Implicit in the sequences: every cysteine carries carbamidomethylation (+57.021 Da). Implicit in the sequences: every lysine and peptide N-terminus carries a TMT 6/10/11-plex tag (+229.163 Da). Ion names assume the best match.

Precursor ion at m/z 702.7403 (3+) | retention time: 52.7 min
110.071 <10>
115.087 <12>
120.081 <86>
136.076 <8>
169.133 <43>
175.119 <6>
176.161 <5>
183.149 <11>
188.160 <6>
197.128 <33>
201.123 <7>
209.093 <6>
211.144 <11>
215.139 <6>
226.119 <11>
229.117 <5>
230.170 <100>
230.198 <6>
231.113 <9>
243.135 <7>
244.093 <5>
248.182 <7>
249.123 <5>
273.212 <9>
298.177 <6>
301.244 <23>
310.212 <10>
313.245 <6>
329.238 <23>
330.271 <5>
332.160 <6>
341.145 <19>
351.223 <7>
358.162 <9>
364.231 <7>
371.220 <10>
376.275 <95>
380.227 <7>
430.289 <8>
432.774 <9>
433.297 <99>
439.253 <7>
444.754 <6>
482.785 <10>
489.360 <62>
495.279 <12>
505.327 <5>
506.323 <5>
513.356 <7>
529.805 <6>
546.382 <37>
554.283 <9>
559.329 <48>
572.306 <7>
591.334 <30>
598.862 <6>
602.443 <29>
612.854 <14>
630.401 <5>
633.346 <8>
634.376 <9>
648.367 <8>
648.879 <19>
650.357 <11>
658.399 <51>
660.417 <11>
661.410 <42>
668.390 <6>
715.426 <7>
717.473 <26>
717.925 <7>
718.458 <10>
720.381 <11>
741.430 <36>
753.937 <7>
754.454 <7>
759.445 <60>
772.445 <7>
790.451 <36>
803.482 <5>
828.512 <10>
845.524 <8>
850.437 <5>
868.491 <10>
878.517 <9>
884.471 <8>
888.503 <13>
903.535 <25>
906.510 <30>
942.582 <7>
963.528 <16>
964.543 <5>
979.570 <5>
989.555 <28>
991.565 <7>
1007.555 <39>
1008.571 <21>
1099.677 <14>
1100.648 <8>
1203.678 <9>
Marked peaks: 120.081 [F immonium], 169.133 [internal PV-CO], 197.128 [internal PV], 201.123 [internal VT], 215.139 [internal LE-CO], 229.117 [internal EV], 230.170 [cleaved tag], 231.113 [internal TF-H2O], 243.135 [internal LE], 249.123 [internal TF], 298.177 [internal TPV], 310.212 [internal PVI], 358.162 [internal IED], 376.275 [y1], 430.289 [b2], 433.297 [y2], 439.253 [internal PVIE], 546.382 [y3], 554.283 [internal PVIED], 559.329 [b3], 630.401 [a4], 658.399 [b4], 661.410 [y4], 741.430 [b5-H2O], 759.445 [b5], 772.445 [y5-H2O], 790.451 [y5], 878.517 [a6], 888.503 [b6-H2O], 903.535 [y6], 906.510 [b6], 979.570 [a7], 989.555 [b7-H2O], 1007.555 [b7], 1203.678 [b9]
Sequence: SLEVTFTPVIEDIGK
Confidence: 99%
Molecular formula: C91[13C]8H162N18[15N]2O29; Theoretical neutral mass: 2105.2026 Da; Error: -1.7 ppm; Explained intensity: 59%; Cleavages seen: 12 of 14; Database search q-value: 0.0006; From protein: Vascular cell adhesion protein 1 (VCAM1, P19320); Location: 177-191; Organism: Homo sapiens; Neutral mass: 2105.199 Da

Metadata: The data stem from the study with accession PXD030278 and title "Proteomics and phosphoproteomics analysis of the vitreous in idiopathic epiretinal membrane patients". Taxonomy: Homo sapiens. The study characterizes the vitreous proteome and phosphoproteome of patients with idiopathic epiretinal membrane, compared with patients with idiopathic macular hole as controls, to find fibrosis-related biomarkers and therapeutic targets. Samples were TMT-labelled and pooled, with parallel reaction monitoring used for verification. Experimental condition: material: vitreous humor. For digestion, trypsin was used. The peptide ions were fragmented by HCD; the mass spectrometer was Orbitrap Exploris 480.